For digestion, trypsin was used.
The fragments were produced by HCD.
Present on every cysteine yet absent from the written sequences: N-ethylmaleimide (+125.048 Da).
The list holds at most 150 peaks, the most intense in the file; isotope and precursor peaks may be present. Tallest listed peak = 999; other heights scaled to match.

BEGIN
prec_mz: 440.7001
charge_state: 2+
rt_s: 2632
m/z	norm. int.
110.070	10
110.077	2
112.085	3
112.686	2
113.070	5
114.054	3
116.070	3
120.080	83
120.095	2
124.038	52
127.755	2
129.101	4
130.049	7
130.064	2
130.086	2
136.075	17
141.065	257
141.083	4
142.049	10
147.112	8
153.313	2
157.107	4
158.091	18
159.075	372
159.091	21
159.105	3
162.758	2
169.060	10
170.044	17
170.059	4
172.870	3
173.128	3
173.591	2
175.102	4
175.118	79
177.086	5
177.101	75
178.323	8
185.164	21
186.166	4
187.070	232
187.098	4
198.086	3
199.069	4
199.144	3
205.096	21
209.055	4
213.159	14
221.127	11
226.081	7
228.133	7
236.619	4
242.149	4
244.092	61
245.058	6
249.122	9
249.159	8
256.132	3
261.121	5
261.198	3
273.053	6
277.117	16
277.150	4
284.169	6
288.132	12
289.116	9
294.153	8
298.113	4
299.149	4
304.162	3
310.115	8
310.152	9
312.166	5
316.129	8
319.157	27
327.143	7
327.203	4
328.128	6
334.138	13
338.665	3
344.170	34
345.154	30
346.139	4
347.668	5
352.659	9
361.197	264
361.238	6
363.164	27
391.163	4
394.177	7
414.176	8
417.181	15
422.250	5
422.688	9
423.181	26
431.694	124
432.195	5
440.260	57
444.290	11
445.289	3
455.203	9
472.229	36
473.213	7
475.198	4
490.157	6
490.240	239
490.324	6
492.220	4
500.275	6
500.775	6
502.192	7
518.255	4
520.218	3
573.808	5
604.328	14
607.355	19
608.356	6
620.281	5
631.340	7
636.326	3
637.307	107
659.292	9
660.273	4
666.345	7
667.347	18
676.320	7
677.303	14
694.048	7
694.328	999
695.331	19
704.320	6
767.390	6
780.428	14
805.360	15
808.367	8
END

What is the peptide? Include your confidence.
1. GEGFEWR (confidence 0.99)

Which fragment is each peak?
ion	m/z
y(1)	175.118
y(2)	361.197
y(3)	490.240
y(4)	637.307
y(4)++	319.157
y(5)	694.328
y(5)++	347.668
b(2)	187.070
b(3)	244.092
b(4)	391.163
y(1)-H2O	157.107
y(1)-NH3	158.091
y(2)-NH3	344.170
y(3)-H2O	472.229
y(3)-NH3	473.213
y(4)-NH3	620.281
y(4)-H2O++	310.152
y(5)-H2O	676.320
y(5)-NH3	677.303
y(5)-H2O++	338.665
y(6)-H2O	805.360
b(2)-H2O	169.060
b(3)-H2O	226.081
b(5)-H2O	502.192
a(2)	159.075
a(4)	363.164
precursor-H2O++	431.694
internal GF-CO	177.101
internal GF	205.096
internal FE-CO	249.122
internal FE	277.117
internal EW-CO	288.132
internal EW	316.129
internal EGF	334.138
internal GFEW	520.218
imm(R-NH3)	112.085
imm(F)	120.080
imm(W)	159.091
precursor-H2O++ 13C	432.195
y(5) 13C	695.331

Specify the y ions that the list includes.
y1, y2, y3, y4 and y5.

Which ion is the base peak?
Identity of m/z 694.328: y(5) - the last 5 residues (GFEWR), charge 1+.